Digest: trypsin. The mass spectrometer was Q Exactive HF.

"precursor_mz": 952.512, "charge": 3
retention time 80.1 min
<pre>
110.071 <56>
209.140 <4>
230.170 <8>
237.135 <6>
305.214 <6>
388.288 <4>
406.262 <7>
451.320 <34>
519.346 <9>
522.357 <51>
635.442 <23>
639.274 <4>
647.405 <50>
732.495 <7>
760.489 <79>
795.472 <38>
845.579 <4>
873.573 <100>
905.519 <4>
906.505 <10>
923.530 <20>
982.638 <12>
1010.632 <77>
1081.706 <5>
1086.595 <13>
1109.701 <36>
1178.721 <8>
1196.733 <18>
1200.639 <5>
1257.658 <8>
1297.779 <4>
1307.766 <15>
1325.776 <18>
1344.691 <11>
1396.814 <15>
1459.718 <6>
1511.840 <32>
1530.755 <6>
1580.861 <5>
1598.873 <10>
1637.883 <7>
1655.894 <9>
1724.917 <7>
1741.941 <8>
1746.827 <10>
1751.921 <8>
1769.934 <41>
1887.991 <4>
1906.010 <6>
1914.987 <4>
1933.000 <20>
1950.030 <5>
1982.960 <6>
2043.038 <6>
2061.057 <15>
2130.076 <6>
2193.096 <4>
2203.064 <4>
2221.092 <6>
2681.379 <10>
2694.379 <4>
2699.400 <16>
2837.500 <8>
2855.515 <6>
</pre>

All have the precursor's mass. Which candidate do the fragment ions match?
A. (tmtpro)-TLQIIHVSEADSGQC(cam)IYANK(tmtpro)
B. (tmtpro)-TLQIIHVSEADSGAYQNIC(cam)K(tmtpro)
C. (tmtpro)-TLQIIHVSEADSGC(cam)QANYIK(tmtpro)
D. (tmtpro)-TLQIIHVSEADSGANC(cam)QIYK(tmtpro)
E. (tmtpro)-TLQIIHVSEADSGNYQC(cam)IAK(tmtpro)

Select E ((tmtpro)-TLQIIHVSEADSGNYQC(cam)IAK(tmtpro)). Looking at matched b and y ions, we get 21 for A, 21 for B, 21 for C, 21 for D and 30 for E.

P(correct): 99%
Identified fragments: 110.071: immonium H; 209.140: internal-HV-CO; 237.135: internal-HV; 305.214: intact tag; 406.262: b1; 451.320: y1; 519.346: b2; 522.357: y2; 635.442: y3; 647.405: b3; 732.495: a4; 760.489: b4; 795.472: y4; 845.579: a5; 873.573: b5; 906.505: y5-NH3; 923.530: y5; 982.638: a6; 1010.632: b6; 1081.706: a7; 1086.595: y6; 1109.701: b7; 1178.721: b8-H2O; 1196.733: b8; 1200.639: y7; 1257.658: y8; 1297.779: a9; 1307.766: b9-H2O; 1325.776: b9; 1344.691: y9; 1396.814: b10; 1459.718: y10; 1511.840: b11; 1530.755: y11; 1580.861: b12-H2O; 1598.873: b12; 1637.883: b13-H2O; 1655.894: b13; 1741.941: a14; 1746.827: y13; 1751.921: b14-H2O; 1769.934: b14; 1914.987: b15-H2O; 1933.000: b15; 1982.960: y15; 2043.038: b16-H2O; 2061.057: b16; 2193.096: a17; 2203.064: b17-H2O; 2221.092: b17; 2855.515: precursor